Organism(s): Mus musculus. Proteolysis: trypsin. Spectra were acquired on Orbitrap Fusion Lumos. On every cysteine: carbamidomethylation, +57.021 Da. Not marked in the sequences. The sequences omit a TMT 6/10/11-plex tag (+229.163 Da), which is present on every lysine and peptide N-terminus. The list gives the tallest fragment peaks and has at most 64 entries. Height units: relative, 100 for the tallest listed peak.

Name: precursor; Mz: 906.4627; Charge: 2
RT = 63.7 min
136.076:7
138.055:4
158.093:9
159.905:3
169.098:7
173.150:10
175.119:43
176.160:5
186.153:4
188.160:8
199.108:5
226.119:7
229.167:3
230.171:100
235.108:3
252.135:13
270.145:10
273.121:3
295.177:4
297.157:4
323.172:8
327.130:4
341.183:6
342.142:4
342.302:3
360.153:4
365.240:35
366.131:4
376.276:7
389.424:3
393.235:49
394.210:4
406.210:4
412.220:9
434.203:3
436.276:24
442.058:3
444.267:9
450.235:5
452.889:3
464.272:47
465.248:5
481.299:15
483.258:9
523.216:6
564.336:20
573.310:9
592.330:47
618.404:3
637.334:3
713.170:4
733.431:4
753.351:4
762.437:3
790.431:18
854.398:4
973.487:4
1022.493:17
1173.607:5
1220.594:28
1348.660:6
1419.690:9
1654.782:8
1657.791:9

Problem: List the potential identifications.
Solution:
1) YAQPTPATAAAYSDR (prob. 99%)

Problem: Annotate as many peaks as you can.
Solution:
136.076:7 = immonium Y
138.055:4 = unassigned
158.093:9 = y1-NH3
159.905:3 = unassigned
169.098:7 = int PA
173.150:10 = unassigned
175.119:43 = y1
176.160:5 = unassigned
186.153:4 = unassigned
188.160:8 = unassigned
199.108:5 = int PT
226.119:7 = int QP
229.167:3 = unassigned
230.171:100 = intact tag
235.108:3 = int AY
252.135:13 = int TPA-H2O
270.145:10 = int TPA
273.121:3 = y2-NH3
295.177:4 = unassigned
297.157:4 = int AQP
323.172:8 = unassigned
327.130:4 = unassigned
341.183:6 = int PATA
342.142:4 = unassigned
342.302:3 = unassigned
360.153:4 = y3-NH3
365.240:35 = a1
366.131:4 = int YSD
376.276:7 = unassigned
389.424:3 = unassigned
393.235:49 = b1
394.210:4 = unassigned
406.210:4 = unassigned
412.220:9 = int PATAA
434.203:3 = unassigned
436.276:24 = a2
442.058:3 = unassigned
444.267:9 = unassigned
450.235:5 = unassigned
452.889:3 = unassigned
464.272:47 = b2
465.248:5 = unassigned
481.299:15 = unassigned
483.258:9 = int PATAAA
523.216:6 = y4-NH3
564.336:20 = a3
573.310:9 = unassigned
592.330:47 = b3
618.404:3 = unassigned
637.334:3 = unassigned
713.170:4 = unassigned
733.431:4 = unassigned
753.351:4 = y7
762.437:3 = a5
790.431:18 = b5
854.398:4 = y8
973.487:4 = unassigned
1022.493:17 = y10
1173.607:5 = unassigned
1220.594:28 = y12
1348.660:6 = y13
1419.690:9 = y14
1654.782:8 = unassigned
1657.791:9 = unassigned

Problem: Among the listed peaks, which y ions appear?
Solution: y1, y7, y8, y10, y12, y13 and y14.

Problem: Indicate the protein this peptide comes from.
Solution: Isoform 5 of RNA binding protein fox-1 homolog 1 (Rbfox1, Q9JJ43-5), residues 317 to 331 (other genes whose proteins hold it: 1).

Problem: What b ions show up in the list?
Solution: b1, b2, b3 and b5.